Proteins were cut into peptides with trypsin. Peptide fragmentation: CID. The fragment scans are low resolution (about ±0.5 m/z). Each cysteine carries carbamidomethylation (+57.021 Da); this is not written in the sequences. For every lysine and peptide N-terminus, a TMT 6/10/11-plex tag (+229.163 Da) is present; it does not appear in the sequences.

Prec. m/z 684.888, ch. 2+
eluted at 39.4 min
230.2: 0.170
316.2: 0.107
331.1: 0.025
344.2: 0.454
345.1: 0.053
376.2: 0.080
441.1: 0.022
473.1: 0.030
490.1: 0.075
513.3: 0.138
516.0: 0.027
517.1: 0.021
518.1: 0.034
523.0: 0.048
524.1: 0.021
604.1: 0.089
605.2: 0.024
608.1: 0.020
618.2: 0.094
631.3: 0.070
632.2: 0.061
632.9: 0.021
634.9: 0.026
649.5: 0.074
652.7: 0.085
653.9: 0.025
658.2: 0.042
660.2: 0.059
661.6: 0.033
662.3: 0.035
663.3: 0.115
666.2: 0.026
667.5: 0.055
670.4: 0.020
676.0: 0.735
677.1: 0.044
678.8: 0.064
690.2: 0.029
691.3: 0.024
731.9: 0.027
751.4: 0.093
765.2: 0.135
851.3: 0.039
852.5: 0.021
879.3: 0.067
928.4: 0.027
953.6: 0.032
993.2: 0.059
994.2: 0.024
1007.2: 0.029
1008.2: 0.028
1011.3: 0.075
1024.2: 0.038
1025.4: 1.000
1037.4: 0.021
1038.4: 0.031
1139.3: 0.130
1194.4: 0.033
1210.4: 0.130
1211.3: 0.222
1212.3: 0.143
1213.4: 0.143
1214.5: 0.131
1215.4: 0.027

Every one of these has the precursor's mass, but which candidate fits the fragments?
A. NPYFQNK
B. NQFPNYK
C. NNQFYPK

A, peptide NPYFQNK. b and y ions matched: 13 for A, 5 for B and 6 for C.

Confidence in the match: 0.99
Annotation: y6 = 1025.4, prec-H2O^2 = 676.0, b1 = 344.2, y6^2 = 513.3, y4 = 765.2, a1 = 316.2, y3 = 618.2, b4 = 751.4, b3 = 604.1, y1 = 376.2, y2 = 490.1, b5 = 879.3, a5 = 851.3, y2-NH3 = 473.1, y5 = 928.4, b3 M+1 = 605.2, b2 = 441.1